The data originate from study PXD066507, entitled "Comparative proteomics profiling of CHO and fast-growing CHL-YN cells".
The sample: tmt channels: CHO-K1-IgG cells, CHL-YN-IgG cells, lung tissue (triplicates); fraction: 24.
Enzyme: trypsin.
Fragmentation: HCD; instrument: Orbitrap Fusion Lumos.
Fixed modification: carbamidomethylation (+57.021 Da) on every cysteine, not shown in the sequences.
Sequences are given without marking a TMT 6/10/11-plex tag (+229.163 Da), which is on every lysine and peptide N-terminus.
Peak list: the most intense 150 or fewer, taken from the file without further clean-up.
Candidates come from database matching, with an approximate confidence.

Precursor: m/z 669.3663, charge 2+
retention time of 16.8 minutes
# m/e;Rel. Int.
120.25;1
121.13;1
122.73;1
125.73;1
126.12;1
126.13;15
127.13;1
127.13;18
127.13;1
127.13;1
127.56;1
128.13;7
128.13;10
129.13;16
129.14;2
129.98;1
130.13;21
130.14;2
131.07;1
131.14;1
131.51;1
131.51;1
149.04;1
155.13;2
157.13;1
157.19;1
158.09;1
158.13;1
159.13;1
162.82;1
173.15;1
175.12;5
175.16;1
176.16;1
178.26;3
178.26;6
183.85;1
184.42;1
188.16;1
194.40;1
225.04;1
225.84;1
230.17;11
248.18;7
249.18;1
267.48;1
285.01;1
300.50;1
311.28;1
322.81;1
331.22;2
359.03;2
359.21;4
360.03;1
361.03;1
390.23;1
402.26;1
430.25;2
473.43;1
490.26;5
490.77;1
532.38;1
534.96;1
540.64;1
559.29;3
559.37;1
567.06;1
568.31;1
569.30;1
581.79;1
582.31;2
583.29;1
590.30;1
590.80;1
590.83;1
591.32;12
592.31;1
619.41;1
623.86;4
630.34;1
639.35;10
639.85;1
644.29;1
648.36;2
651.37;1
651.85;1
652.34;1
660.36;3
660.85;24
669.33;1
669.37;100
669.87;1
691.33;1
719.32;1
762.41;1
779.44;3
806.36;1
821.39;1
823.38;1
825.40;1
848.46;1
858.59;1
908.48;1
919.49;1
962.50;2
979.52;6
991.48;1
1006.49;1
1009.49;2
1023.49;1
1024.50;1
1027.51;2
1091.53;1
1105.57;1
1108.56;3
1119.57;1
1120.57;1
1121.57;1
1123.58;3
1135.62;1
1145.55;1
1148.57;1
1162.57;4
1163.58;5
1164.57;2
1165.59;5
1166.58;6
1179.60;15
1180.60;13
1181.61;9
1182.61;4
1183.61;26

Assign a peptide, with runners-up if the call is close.
1. EAECSKR (firm, 99%)

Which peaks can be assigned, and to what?
reporter ion (126.12), reporter ion (126.13), reporter ion (127.13), reporter ion (127.13), reporter ion (127.13), reporter ion (127.13), reporter ion (128.13), reporter ion (128.13), reporter ion (129.13), reporter ion (129.14), reporter ion (130.13), reporter ion (130.14), reporter ion (131.14), y1-NH3 (158.09), y1 (175.12), cleaved tag (230.17), a1 (331.22), b1 (359.21), y4++ (390.23), a2 (402.26), b2 (430.25), y6++ (490.26), y6++ isotope (490.77), y2 (532.38), b3 (559.29), b6++ (582.31), y3 (619.41), parent-H2O++ (660.36), parent-NH3++ (660.85), parent++ (669.37), parent++ isotope (669.87), a4 (691.33), b4 (719.32), y4-NH3 (762.41), y4 (779.44), b5 (806.36), y5 (908.48), y6-NH3 (962.50), y6 (979.52)

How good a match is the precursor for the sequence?
Referenced to the computed m/z of 669.3660, the error is +0.4 ppm.

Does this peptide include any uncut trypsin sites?
The number of missed sites is 1: after K6.